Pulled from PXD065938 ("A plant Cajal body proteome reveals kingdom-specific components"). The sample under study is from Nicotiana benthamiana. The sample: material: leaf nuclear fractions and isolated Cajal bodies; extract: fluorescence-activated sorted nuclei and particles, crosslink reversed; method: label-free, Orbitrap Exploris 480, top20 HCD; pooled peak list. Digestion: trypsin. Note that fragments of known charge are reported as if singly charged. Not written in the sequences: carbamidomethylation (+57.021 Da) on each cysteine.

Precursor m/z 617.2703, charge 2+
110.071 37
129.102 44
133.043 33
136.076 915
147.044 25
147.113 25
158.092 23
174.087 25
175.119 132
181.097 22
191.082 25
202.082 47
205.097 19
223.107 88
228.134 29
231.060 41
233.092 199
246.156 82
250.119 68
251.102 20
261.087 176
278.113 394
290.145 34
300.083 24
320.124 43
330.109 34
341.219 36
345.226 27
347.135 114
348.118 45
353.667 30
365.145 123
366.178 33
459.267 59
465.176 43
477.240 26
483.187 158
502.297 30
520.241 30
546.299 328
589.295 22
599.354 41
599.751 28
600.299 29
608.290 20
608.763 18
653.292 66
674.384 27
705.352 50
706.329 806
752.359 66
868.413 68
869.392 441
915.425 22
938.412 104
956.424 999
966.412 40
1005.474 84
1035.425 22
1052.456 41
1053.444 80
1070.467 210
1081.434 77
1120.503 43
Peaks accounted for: 175.119 = y1 +R; 246.156 = y2 +A; 345.226 = y3 +V; 459.267 = y4 +N; 546.299 = y5 +S; 706.329 = y6 +C; 353.667 = y6++; 869.392 = y7 +Y; 956.424 = y8 +S; 1070.467 = y9 +N; 278.113 = b2 +YN; 365.145 = b3 +S; 158.092 = y1-NH3; 938.412 = y8-H2O; 1052.456 = y9-H2O; 1053.444 = y9-NH3; 261.087 = b2-NH3; 347.135 = b3-H2O; 348.118 = b3-NH3; 250.119 = a2; 174.087 = internal NS-CO; 202.082 = internal NS; 223.107 = internal SY-CO; 233.092 = internal SY-H2O; 251.102 = internal SY; 133.043 = immonium C(cam); 136.076 = immonium Y
Putative peptide: YNSYCSNVAR (0.99)
PTMs: only the fixed ones; Formula: C51H76N16O18S; Calculated mass: 1232.5244 Da; Precursor mass error: +1.3 ppm; Intensity explained: 79%; Observed mass: 1232.526 Da; Order not shown by the fragments: none